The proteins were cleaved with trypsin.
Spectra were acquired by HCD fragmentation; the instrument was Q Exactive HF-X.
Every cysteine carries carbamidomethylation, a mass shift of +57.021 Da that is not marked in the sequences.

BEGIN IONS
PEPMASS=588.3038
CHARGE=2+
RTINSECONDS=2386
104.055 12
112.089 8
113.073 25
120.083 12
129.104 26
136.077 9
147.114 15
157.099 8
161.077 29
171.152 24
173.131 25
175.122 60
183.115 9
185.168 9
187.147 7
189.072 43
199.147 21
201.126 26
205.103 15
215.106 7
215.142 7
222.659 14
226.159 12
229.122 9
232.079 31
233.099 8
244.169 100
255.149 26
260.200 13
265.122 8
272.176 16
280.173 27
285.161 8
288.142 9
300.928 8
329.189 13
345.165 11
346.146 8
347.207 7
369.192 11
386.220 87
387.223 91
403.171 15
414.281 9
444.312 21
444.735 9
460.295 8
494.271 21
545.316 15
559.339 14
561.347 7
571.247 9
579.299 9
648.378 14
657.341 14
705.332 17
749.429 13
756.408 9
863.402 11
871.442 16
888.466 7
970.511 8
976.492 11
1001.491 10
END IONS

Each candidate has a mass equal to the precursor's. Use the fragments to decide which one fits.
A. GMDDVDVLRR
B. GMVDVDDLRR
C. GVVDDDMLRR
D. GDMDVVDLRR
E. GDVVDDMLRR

B fits best. Matched ions (b and y): 5 for A, 11 for B, 4 for C, 4 for D and 3 for E.

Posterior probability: 99%
Interpreted peaks: 104.06 immonium M, 112.09 immonium R-NH3, 161.08 a2, 175.12 y1, 189.07 b2, 288.14 b3, 346.15 int(MVD), 387.22 y6^2+, 403.17 b4, 444.31 y3, 444.74 y7^2+, 494.27 y8^2+, 559.34 y4, 579.30 precursor-H2O^2+, 657.34 y5-NH3, 756.41 y6-NH3, 871.44 y7-NH3, 888.47 y7, 970.51 y8-NH3, 1001.49 b9